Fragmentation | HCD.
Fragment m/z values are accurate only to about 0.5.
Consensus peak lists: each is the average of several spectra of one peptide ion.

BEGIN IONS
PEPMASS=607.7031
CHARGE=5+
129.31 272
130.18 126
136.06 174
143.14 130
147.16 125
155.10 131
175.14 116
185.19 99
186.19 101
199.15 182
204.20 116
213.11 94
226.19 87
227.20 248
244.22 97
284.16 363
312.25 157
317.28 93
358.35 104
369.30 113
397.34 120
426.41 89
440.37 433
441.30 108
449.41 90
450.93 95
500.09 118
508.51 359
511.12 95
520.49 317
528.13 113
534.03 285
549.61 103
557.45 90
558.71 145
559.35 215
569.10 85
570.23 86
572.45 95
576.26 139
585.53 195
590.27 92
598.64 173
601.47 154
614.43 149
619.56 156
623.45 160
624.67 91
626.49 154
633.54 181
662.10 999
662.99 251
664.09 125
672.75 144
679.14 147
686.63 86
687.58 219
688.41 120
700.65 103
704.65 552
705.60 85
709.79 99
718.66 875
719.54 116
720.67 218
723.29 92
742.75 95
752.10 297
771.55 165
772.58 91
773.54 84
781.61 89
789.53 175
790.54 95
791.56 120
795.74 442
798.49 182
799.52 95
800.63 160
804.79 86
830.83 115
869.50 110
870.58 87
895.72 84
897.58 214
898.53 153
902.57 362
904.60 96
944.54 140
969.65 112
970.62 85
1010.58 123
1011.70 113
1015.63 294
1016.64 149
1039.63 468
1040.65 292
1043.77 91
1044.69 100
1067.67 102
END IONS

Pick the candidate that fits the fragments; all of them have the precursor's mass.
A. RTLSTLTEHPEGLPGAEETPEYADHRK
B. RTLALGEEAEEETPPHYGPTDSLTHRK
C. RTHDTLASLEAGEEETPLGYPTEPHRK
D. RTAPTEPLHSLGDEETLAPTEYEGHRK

A, namely RTLSTLTEHPEGLPGAEETPEYADHRK. The counts of b and y ions that match are 31 for A, 7 for B, 13 for C and 15 for D.

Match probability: 99%
Annotated peaks: 136.06 is imm Y | 147.16 is y1+ | 186.19 is b3++ | 440.37 is y3+ | 508.51 is y8++ | 520.49 is b9++ | 559.35 is b5+ | 569.10 is b10++ | 626.49 is y5+ | 633.54 is b11++ | 662.10 is b12++ | 718.66 is b13++ | 752.10 is y13++ | 789.53 is y6+ | 790.54 is y6+ M+1 | 795.74 is b15++ | 800.63 is y14++ | 895.72 is b17++ | 902.57 is b8+ | 1010.58 is b19++ | 1015.63 is y8+ | 1016.64 is y8+ M+1 | 1039.63 is b9+ | 1040.65 is b9+ M+1